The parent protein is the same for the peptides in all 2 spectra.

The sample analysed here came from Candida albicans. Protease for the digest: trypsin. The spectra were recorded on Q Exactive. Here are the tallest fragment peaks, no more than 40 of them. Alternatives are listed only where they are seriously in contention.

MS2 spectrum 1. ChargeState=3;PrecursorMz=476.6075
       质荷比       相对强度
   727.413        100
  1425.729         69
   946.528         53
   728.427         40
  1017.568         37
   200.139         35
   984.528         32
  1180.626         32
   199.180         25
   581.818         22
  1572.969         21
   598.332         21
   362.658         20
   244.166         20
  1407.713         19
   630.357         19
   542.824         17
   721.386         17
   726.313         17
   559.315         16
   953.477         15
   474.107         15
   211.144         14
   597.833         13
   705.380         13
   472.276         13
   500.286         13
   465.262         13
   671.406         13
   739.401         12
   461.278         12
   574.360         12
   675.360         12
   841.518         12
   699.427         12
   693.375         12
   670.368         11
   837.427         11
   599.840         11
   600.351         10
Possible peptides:
- ETLDKLGPLVNTK (very high, 99%)
Assigned peaks: 461.278 -> y4+, 574.360 -> y5+, 671.406 -> y6+, 728.427 -> y7+, 841.518 -> y8+, 542.824 -> y10++, 739.401 -> b7-H2O+, 837.427 -> b8-NH3+, 581.818 -> b11-H2O++

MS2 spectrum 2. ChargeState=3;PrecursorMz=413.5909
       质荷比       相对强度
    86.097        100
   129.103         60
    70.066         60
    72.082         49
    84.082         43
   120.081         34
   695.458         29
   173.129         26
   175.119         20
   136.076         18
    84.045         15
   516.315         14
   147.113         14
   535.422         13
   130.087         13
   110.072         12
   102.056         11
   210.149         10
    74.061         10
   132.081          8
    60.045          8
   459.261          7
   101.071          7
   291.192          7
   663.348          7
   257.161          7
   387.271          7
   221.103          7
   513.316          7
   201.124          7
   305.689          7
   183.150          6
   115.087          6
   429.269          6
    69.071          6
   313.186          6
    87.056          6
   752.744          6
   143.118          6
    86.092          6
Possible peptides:
- LRKDPIEVLR (very high, 99%)
Assigned peaks: 175.119 -> y1+, 387.271 -> y3+, 516.315 -> y4+, 513.316 -> b4+, 257.161 -> b4++, 305.689 -> b5++, 70.066 -> imm. P, 72.082 -> imm. V, 84.045 -> imm. E-H2O, 84.082 -> imm. K-NH3, 86.097 -> imm. L/I, 102.056 -> imm. E

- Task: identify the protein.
  Small ribosomal subunit protein uS7m (CAALFM_C505250CA, Q5AK02).

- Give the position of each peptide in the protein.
  LRKDPIEVLR (150-159), ETLDKLGPLVNTK (160-172).

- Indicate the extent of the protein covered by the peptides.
  Covered: 23 of 251 residues = 9%.